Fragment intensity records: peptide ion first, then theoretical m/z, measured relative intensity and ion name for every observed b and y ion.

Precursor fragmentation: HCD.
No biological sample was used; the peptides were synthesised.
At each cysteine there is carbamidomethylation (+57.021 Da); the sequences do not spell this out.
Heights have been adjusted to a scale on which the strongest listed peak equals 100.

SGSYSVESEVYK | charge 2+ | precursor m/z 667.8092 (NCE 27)
145.0608 18% <b2>
147.1128 13% <y1>
232.0928 42% <b3>
310.1761 27% <y2>
395.1561 8% <b4>
409.2445 11% <y3>
470.7347 1% <y8^2+>
482.1881 9% <b5>
538.2871 8% <y4>
552.2664 11% <y9^2+>
581.2566 4% <b6>
595.7824 3% <y10^2+>
624.2932 1% <y11^2+>
625.3192 27% <y5>
710.2991 1% <b7>
754.3618 65% <y6>
853.4302 47% <y7>
926.3738 1% <b9>
940.4622 100% <y8>
1025.4421 1% <b10>
1103.5255 23% <y9>
1190.5576 6% <y10>
1247.5790 2% <y11>

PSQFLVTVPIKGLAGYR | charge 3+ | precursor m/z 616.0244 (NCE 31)
175.1190 13% <y1>
185.0921 22% <b2>
313.1506 22% <b3>
382.7243 15% <y7^2+>
395.2037 5% <y3>
439.2664 6% <y8^2+>
460.2191 18% <b4>
466.2408 10% <y4>
487.7927 80% <y9^2+>
537.3269 13% <y10^2+>
573.3031 19% <b5>
579.3250 10% <y5>
587.8508 16% <y11^2+>
634.3741 4% <b12^2+>
636.3464 54% <y6>
637.3850 39% <y12^2+>
693.9270 40% <y13^2+>
764.4413 26% <y7>
767.4612 37% <y14^2+>
773.4192 15% <b7>
831.4905 29% <y15^2+>
872.4876 5% <b8>
875.0065 52% <y16^2+>
877.5254 10% <y8>
974.5782 100% <y9>
1073.6466 6% <y10>
1174.6942 18% <y11>
1273.7627 7% <y12>

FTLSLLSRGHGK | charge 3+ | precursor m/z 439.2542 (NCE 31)
147.1128 19% <y1>
204.1343 25% <y2>
249.1234 22% <b2>
321.1775 1% <y6^2+>
341.1932 3% <y3>
377.7196 16% <y7^2+>
398.2146 3% <y4>
434.2616 27% <y8^2+>
459.7740 3% <b8^2+>
477.7776 85% <y9^2+>
488.2847 1% <b9^2+>
534.3196 100% <y10^2+>
554.3157 6% <y5>
584.8435 54% <y11^2+>
641.3478 32% <y6>
675.4076 2% <b6>
754.4318 44% <y7>
867.5159 12% <y8>
954.5479 25% <y9>

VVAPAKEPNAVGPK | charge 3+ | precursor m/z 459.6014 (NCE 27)
147.1128 6% <y1>
199.1441 28% <b2>
244.1656 3% <y2>
270.1812 6% <b3>
301.1870 4% <y3>
470.2665 5% <y9^2+>
505.7851 7% <y10^2+>
554.3115 61% <y11^2+>
589.8300 100% <y12^2+>
639.3643 11% <y13^2+>
682.3882 14% <y7>
811.4308 8% <y8>
939.5258 4% <y9>
1010.5629 4% <y10>

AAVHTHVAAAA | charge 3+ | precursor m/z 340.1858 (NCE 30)
143.0815 10% <b2>
161.0921 6% <y2>
242.1499 12% <b3>
309.1613 47% <b6^2+>
358.6956 90% <b7^2+>
379.2088 10% <b4>
394.2141 72% <b8^2+>
429.7327 12% <b9^2+>
480.2565 12% <b5>
617.3154 100% <b6>
716.3839 7% <b7>
787.4210 13% <b8>

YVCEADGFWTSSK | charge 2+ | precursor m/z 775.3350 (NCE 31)
147.1128 20% <y1>
234.1448 16% <y2>
263.1390 41% <b2>
321.1768 32% <y3>
422.2245 52% <y4>
423.1697 22% <b3>
608.3038 56% <y5>
644.2692 19% <y11^2+>
755.3723 12% <y6>
812.3937 62% <y7>
927.4207 62% <y8>
998.4578 100% <y9>
1127.5004 52% <y10>
1287.5310 96% <y11>

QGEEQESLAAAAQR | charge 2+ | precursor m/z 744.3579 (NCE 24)
175.1190 14% <y1>
303.1775 24% <y2>
315.1299 22% <b3>
374.2146 59% <y3>
444.1725 26% <b4>
445.2518 70% <y4>
516.2889 79% <y5>
522.7753 7% <y10^2+>
572.2311 11% <b5>
587.3260 100% <y6>
651.8179 3% <y12^2+>
680.3286 2% <y13^2+>
700.4100 38% <y7>
701.2737 13% <b6>
787.4421 83% <y8>
788.3057 6% <b7>
901.3898 7% <b8>
916.4847 53% <y9>
972.4269 7% <b9>
1043.4640 6% <b10>
1044.5432 25% <y10>
1114.5011 5% <b11>
1173.5858 18% <y11>
1185.5382 2% <b12>
1302.6284 5% <y12>
1313.5968 2% <b13>
1359.6499 3% <y13>

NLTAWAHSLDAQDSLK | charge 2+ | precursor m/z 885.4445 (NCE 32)
147.1128 34% <y1>
228.1343 77% <b2>
260.1969 16% <y2>
329.1819 29% <b3>
347.2289 36% <y3>
400.2191 20% <b4>
462.2558 21% <y4>
555.2723 1% <b10^2+>
557.2804 26% <y10^2+>
586.2984 17% <b5>
590.3144 14% <y5>
592.7990 14% <y11^2+>
654.8202 1% <b12^2+>
657.3355 24% <b6>
661.3515 53% <y6>
685.8386 24% <y12^2+>
712.3337 6% <b13^2+>
721.3572 23% <y13^2+>
755.8497 1% <b14^2+>
771.8810 41% <y14^2+>
776.3785 30% <y7>
794.3944 18% <b7>
812.3917 2% <b15^2+>
828.4230 6% <y15^2+>
881.4265 12% <b8>
889.4625 29% <y8>
976.4946 90% <y9>
994.5105 4% <b9>
1109.5375 18% <b10>
1113.5535 100% <y10>
1180.5746 11% <b11>
1184.5906 80% <y11>
1308.6332 6% <b12>
1370.6699 43% <y12>
1423.6600 13% <b13>
1441.7070 27% <y13>
1510.6921 5% <b14>
1542.7546 17% <y14>
1623.7761 4% <b15>